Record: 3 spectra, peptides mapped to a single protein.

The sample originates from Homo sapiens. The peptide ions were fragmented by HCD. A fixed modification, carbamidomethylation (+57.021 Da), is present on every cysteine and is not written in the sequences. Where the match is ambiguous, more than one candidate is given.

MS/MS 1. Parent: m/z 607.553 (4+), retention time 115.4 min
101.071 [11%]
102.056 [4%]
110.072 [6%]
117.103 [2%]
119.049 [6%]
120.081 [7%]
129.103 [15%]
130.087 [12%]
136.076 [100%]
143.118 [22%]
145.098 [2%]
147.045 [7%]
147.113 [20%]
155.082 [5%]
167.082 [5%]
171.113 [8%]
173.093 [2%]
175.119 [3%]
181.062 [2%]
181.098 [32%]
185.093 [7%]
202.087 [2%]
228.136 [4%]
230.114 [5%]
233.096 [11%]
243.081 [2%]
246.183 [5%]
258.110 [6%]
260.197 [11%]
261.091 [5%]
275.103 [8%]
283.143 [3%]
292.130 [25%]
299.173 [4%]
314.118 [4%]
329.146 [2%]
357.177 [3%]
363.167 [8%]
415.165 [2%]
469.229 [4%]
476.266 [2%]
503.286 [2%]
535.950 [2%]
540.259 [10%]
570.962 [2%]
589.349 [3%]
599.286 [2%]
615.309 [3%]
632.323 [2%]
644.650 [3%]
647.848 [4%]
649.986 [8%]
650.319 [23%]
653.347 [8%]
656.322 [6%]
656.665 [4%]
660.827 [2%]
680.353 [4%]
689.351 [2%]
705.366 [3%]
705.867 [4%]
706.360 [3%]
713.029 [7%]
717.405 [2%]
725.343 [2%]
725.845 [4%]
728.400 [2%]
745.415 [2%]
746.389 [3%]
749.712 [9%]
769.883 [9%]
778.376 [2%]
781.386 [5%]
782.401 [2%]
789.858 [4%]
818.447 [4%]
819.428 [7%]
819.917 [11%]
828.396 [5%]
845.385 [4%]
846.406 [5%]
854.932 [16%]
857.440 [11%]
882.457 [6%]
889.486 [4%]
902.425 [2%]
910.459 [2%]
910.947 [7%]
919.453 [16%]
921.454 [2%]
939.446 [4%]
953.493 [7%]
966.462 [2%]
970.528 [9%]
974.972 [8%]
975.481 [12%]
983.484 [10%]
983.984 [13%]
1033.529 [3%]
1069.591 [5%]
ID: YQAVQEAVEDRQQHLENELK [99%]
Matched peaks:
ion	m/z
Q immonium	101.071
E immonium	102.056
H immonium	110.072
y1-18	129.103
y1-17	130.087
Y immonium	136.076
internal-AV-28	143.118
y1	147.113
internal-AV	171.113
internal-VQ	228.136
internal-QE-28	230.114
internal-QE	258.110
y2	260.197
b2-17	275.103
b2	292.130
internal-QAV	299.173
internal-QEA	329.146
internal-VQE	357.177
b3	363.167
y4	503.286
b15^3+	599.286
y5-17	615.309
y5	632.323
y10^2+	647.848
y11^2+	705.366
y11^2+ 13C	705.867
y6	745.415
y12^2+	769.883
y13^2+	819.428
y14-17^2+	846.406
y14^2+	854.932
y7	882.457
y15-18^2+	910.459
y15-17^2+	910.947
y15^2+	919.453
y16-17^2+	974.972
y16-17^2+ 13C	975.481
y16^2+	983.484
y16^2+ 13C	983.984

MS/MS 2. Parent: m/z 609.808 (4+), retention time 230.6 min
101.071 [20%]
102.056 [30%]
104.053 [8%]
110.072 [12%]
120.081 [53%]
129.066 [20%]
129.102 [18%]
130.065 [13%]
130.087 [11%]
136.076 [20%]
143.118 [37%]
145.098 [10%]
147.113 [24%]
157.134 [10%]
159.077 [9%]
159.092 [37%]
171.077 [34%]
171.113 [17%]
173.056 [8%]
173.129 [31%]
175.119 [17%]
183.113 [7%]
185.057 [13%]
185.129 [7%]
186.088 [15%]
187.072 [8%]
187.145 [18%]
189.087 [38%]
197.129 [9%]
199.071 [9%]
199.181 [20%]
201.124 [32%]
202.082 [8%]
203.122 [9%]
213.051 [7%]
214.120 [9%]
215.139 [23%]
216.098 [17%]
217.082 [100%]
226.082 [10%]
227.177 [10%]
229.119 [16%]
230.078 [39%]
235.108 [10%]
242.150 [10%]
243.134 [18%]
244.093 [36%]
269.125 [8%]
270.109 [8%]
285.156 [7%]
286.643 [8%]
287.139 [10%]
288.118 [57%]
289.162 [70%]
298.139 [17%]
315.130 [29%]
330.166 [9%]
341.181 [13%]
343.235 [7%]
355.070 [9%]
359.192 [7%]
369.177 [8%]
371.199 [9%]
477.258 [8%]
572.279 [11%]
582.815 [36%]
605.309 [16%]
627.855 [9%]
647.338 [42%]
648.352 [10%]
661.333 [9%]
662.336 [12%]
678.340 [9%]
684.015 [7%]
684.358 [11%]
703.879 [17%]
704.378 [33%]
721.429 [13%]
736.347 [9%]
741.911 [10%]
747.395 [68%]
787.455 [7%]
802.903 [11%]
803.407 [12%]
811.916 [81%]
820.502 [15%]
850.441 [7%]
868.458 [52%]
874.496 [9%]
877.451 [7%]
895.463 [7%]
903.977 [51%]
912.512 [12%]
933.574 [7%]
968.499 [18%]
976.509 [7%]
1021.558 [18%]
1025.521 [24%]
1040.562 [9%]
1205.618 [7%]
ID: TDAVNEALESLESVLRHPADNR [99%]
Matched peaks:
ion	m/z
E immonium	102.056
H immonium	110.072
internal-AV-28	143.118
internal-AL-28	157.134
internal-DA-28	159.077
internal-AV	171.113
internal-SL-28	173.129
y1	175.119
internal-SL-18	183.113
internal-AL	185.129
internal-DA	187.072
a2	189.087
b2-18	199.071
internal-SL	201.124
internal-DN-28	202.082
internal-VN	214.120
internal-LE-28	215.139
internal-NE-28	216.098
b2	217.082
internal-NE-18	226.082
internal-DN	230.078
internal-LE	243.134
internal-NE	244.093
b3-18	270.109
internal-AVN	285.156
y5^2+	286.643
b3	288.118
y2	289.162
internal-NEA	315.130
internal-LES	330.166
b4-18	369.177
y5	572.279
y10^2+	582.815
prec-18^4+	605.309
y11^2+	647.338
y18^3+	684.015
y12^2+	703.879
y13^2+	747.395
y14-17^2+	803.407
y14^2+	811.916
y15^2+	868.458
y16-17^2+	895.463
y16^2+	903.977
y17^2+	968.499
y18^2+	1025.521

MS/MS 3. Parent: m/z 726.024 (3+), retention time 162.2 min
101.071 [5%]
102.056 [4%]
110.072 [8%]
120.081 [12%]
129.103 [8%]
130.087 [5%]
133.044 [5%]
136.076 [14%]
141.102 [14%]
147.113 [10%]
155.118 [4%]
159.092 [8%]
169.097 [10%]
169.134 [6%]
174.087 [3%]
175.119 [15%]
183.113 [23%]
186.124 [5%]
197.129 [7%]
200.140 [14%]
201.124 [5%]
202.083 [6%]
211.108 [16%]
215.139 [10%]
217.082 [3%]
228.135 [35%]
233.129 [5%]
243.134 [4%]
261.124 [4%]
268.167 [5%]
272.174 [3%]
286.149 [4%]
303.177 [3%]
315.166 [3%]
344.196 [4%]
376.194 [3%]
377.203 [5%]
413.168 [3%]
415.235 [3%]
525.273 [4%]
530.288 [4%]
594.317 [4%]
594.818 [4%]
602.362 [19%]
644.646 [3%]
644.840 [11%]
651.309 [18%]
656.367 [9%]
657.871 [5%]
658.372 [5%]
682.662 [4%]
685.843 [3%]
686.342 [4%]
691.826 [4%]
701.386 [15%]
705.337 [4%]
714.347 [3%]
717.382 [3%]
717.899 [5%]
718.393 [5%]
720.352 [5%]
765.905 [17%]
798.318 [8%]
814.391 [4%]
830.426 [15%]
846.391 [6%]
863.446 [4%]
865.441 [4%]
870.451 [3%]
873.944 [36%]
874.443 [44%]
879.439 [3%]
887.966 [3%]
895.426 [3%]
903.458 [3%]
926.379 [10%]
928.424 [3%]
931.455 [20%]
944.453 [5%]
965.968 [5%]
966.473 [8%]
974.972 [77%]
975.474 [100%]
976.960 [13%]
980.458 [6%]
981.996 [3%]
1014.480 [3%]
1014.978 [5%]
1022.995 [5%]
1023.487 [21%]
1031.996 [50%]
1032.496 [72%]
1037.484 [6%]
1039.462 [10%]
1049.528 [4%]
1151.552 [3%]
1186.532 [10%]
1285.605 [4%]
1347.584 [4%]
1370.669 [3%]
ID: INSDSEELTQRWDSLVQR [99%]
Matched peaks:
ion	m/z
Q immonium	101.071
E immonium	102.056
W immonium	159.092
internal-NS-28	174.087
y1	175.119
internal-SL-18	183.113
internal-LT-18	197.129
a2	200.140
internal-SL	201.124
internal-NS	202.083
b2-17	211.108
internal-LT	215.139
internal-SE	217.082
b2	228.135
internal-EL	243.134
y2-17	286.149
y2	303.177
b3	315.166
b4-17	413.168
y8^2+	530.288
y9^2+	594.317
y9^2+ 13C	594.818
y5	602.362
y10^2+	644.840
y11^2+	701.386
y6	717.382
prec-17^3+	720.352
y12^2+	765.905
y13^2+	830.426
y14^2+	873.944
y14^2+ 13C	874.443
y15^2+	931.455
y16-18^2+	965.968
y16-18^2+ 13C	966.473
y16^2+	974.972
y16^2+ 13C	975.474
y17-18^2+	1022.995
y17-17^2+	1023.487
y17^2+	1031.996
y17^2+ 13C	1032.496

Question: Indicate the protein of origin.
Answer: Utrophin (UTRN, P46939).